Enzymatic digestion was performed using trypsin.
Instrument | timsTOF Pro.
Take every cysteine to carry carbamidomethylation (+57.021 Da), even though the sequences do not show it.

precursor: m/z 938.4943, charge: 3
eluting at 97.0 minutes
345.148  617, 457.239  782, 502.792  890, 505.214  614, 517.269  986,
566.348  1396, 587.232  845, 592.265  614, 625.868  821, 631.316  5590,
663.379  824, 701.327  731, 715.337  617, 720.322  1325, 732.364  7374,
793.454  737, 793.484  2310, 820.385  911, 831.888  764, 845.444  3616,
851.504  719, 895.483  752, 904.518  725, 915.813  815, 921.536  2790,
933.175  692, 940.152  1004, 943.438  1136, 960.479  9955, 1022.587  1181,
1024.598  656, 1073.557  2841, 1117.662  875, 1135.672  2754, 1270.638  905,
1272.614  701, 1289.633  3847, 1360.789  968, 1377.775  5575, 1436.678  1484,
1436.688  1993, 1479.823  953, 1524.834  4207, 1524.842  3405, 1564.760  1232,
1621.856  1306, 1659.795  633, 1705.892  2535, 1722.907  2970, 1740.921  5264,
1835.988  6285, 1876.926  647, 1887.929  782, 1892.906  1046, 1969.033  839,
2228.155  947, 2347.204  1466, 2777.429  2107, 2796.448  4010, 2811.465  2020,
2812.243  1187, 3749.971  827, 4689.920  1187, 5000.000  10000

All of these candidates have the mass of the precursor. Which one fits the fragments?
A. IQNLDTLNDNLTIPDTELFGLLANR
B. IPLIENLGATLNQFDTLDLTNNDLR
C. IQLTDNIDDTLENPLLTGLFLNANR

The answer is IPLIENLGATLNQFDTLDLTNNDLR, option B. b and y ions with a match: 0 for A, 19 for B and 0 for C.

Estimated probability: 99%
Labelled peaks:
| m/z | ion |
|---|---|
| 457.239 | int(TLNQ) |
| 517.269 | y4 |
| 566.348 | b5 |
| 631.316 | y5 |
| 663.379 | b6-NH3 |
| 715.337 | y6-NH3 |
| 732.364 | y6 |
| 793.484 | b7 |
| 845.444 | y7 |
| 904.518 | b9-NH3 |
| 921.536 | b9 |
| 943.438 | y8-NH3 |
| 960.479 | y8 |
| 1022.587 | b10 |
| 1073.557 | y9 |
| 1117.662 | b11-H2O |
| 1135.672 | b11 |
| 1272.614 | y11-NH3 |
| 1289.633 | y11 |
| 1377.775 | b13 |
| 1436.688 | y12 |
| 1524.842 | b14 |
| 1564.760 | y13 |
| 1621.856 | b15-H2O |
| 1722.907 | b16-H2O |
| 1740.921 | b16 |
| 1835.988 | b17-H2O |
| 1892.906 | y16 |
| 1969.033 | b18 |